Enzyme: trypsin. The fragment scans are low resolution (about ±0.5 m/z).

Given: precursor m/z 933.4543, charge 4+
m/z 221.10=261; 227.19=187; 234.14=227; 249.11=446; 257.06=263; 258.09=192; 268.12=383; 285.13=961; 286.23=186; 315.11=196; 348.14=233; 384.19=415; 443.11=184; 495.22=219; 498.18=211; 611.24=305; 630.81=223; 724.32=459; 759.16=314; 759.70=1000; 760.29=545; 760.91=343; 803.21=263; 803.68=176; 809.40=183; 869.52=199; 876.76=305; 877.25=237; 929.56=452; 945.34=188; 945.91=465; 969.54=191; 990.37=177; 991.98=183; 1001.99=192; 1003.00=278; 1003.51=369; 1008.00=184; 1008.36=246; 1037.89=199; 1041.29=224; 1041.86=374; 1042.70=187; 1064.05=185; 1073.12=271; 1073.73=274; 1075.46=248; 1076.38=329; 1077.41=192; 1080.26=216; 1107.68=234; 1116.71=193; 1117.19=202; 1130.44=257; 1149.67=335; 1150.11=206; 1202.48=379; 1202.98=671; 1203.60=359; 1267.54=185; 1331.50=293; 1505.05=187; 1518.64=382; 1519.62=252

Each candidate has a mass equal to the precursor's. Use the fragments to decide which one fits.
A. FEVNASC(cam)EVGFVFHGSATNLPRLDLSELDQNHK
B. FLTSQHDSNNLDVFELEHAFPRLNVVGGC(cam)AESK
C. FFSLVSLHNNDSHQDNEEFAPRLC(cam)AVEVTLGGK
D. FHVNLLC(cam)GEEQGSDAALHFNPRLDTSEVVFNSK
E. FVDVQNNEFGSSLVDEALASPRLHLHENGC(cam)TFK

Chosen: D (FHVNLLC(cam)GEEQGSDAALHFNPRLDTSEVVFNSK). b and y ions with a match: 2 for A, 6 for B, 3 for C, 26 for D and 4 for E.

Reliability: confident
Explained peaks: 234.14 = y2, 257.06 = a2, 285.13 = b2, 348.14 = y3, 384.19 = b3, 495.22 = y4, 498.18 = b4, 611.24 = b5, 630.81 = y16 3+, 724.32 = b6, 803.68 = y14 2+, 869.52 = b23 3+, 877.25 = y15 2+, 945.91 = y16 2+, 990.37 = b18 2+, 1001.99 = y17 2+, 1003.51 = y27 3+, 1037.89 = y18 2+, 1073.12 = y19 2+, 1116.71 = y30 3+, 1130.44 = y20 2+, 1149.67 = y31 3+, 1202.98 = y22 2+, 1331.50 = y24 2+